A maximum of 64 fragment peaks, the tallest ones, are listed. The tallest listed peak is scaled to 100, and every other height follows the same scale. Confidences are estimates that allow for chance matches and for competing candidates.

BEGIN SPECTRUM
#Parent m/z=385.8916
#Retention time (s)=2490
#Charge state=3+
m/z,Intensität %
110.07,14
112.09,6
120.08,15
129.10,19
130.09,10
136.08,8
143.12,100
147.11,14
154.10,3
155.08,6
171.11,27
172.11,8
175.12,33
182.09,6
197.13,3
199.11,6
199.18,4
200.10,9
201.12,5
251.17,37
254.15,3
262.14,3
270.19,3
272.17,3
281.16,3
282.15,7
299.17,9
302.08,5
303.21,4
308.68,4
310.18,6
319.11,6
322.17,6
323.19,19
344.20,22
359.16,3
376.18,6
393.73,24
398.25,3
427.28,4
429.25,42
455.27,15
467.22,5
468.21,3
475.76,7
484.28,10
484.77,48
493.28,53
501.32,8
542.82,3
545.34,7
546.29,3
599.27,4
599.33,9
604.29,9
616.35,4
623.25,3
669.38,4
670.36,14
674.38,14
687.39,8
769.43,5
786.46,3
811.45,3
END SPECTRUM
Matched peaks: y1 +R (175.12) | y4 +AVR (501.32) | y4^2 (251.17) | y5 +D (616.35) | y5^2 (308.68) | y6 +A (687.39) | y6^2 (344.20) | y7 +V (786.46) | y7^2 (393.73) | y8^2 +A (429.25) | y9^2 +Q (493.28) | y10^2 +V (542.82) | b2 +AV (171.11) | b3 +Q (299.17) | y5-17 (599.33) | y6-18 (669.38) | y6-17 (670.36) | y7-17 (769.43) | y9-18^2 (484.28) | y9-17^2 (484.77) | b3-18 (281.16) | b3-17 (282.15) | a2 (143.12) | QA-28 internal (172.11) | QA internal (200.10) | R-17 immonium (112.09)
Peptide: AVQAVADAVRR, 99%
Chemical formula: C48H86N18O15
Theoretical neutral mass: 1154.6520 Da
Explained intensity: 66%
Backbone bonds with an ion: 8 of 10
Protein: Chaperone protein ClpB (clpB, A0A857DIZ3)
Measured neutral mass: 1154.653 Da
Order not fixed by the main ion series: A8-R10

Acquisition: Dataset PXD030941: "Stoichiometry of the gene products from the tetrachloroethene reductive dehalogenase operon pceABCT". Source organism: Dehalobacter restrictus. The proteins had been digested by trypsin. Instrument: Orbitrap Exploris 480 (fragmentation by HCD).